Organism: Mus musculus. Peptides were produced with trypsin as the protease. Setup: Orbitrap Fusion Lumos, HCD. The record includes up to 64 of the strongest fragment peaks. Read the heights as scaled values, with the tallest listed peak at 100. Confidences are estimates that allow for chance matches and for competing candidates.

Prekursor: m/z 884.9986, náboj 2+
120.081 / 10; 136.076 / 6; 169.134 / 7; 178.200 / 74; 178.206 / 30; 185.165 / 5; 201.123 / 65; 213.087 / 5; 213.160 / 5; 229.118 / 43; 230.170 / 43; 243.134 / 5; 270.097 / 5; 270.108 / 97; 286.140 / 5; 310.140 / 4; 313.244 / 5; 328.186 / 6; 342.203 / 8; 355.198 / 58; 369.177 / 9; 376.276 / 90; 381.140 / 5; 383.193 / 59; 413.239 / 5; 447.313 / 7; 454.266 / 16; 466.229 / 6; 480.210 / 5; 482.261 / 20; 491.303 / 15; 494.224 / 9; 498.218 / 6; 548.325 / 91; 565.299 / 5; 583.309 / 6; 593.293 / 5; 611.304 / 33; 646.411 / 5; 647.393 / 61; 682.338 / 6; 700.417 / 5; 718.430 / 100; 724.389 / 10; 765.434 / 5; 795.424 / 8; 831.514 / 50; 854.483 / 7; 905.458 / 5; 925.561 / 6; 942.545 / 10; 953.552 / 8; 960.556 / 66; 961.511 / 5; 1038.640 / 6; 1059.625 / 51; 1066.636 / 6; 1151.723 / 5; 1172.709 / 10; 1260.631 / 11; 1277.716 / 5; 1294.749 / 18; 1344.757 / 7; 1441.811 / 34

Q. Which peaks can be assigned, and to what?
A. 376.276 -> y1; 491.303 -> y2; 548.325 -> y3; 647.393 -> y4; 718.430 -> y5; 831.514 -> y6; 960.556 -> y7; 1059.625 -> y8; 1172.709 -> y9; 1344.757 -> y11; 1441.811 -> y12; 229.118 -> b2; 328.186 -> b3; 482.261 -> b5; 700.417 -> y5-18; 942.545 -> y7-18; 201.123 -> a2; 454.266 -> a5; 185.165 -> IV-28 internal; 213.160 -> IV internal; 243.134 -> EI internal; 270.108 -> PGD internal; 286.140 -> GDI internal; 342.203 -> IVE internal; 369.177 -> VPGD internal; 383.193 -> PGDI internal; 413.239 -> VEIA internal; 611.304 -> PGDIVE internal; 230.170 -> whole tag

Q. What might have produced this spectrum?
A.
1. DIVPGDIVEIAVGDK(+229.16) 99%

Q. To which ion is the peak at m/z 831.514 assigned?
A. Peak m/z 831.514 -> y6: the last 6 residues (IAVGDK), charge 1+.

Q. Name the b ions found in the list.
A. b2, b3 and b5.

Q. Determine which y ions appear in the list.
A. y1, y2, y3, y4, y5, y6, y7, y8, y9, y11 and y12.